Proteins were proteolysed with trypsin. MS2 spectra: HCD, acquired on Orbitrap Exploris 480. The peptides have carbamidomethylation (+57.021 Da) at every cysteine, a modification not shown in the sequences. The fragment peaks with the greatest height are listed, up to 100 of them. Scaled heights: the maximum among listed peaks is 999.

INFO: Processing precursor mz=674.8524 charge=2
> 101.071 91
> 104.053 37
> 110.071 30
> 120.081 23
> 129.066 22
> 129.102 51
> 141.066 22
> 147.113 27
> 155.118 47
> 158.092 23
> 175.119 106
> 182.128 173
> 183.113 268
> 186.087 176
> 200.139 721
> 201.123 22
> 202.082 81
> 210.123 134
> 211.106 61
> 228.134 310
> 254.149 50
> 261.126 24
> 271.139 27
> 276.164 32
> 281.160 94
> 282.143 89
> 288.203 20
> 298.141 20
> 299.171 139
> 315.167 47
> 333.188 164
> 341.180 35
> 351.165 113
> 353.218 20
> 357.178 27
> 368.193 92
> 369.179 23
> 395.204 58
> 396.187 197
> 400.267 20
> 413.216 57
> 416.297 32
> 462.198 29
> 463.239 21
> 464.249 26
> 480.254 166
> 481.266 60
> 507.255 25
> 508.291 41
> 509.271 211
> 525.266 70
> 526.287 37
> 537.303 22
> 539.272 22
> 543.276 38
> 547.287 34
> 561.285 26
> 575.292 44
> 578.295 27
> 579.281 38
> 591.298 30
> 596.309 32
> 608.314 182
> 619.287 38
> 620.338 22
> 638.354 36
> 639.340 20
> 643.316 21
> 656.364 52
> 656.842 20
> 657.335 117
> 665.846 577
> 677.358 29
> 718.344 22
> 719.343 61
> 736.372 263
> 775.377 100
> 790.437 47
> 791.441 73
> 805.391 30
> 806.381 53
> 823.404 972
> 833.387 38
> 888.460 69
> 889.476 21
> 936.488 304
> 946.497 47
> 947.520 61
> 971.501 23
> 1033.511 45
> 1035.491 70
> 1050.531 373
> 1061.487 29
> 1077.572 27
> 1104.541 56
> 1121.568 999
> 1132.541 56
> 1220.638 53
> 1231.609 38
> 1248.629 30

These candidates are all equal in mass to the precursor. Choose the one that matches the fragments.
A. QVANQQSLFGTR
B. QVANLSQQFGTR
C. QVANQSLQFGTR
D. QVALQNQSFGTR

Answer: B (QVANLSQQFGTR). Series b and y, matched ions: 12 for A, 15 for B, 13 for C and 10 for D.

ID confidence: almost certain, 99%
Assignments:
ion	m/z
y(10)	1121.568
y(7)	823.404
a(2)	200.139
parent-H2O^2+	665.846
y(9)	1050.531
b(2)	228.134
y(8)	936.488
internal LS-H2O	183.113
y(6)	736.372
b(5)-NH3	509.271
b(4)-NH3	396.187
y(5)	608.314
internal AN	186.087
y(4)	480.254
y(3)	333.188
b(3)	299.171
b(2)-H2O	210.123
y(1)	175.119
b(3)-H2O	281.160
a(1)	101.071
b(3)-NH3	282.143
b(2)-NH3	211.106
y(6)-NH3	719.343
b(4)-H2O	395.204
b(4)	413.216
y(10)-NH3	1104.541
y(11)	1220.638
y(7)-NH3	806.381
y(9)-NH3	1033.511
b(5)-H2O	508.291
y(2)	276.164
b(6)-NH3	596.309
y(7)-H2O	805.391
y(10)^2+	561.285
y(1)-NH3	158.092
imm(F)	120.081
internal LS	201.123
Likely interfering peptide: SNIM[+15.9949]LVGPTGCGK, 2+, precursor 675.32. Ions: y(1) 147.113, b(2) 202.082, b(3) 315.167, b(4) 462.198, y(6) 619.287, y(8) 775.377, y(9) 888.460, y(10) 1035.491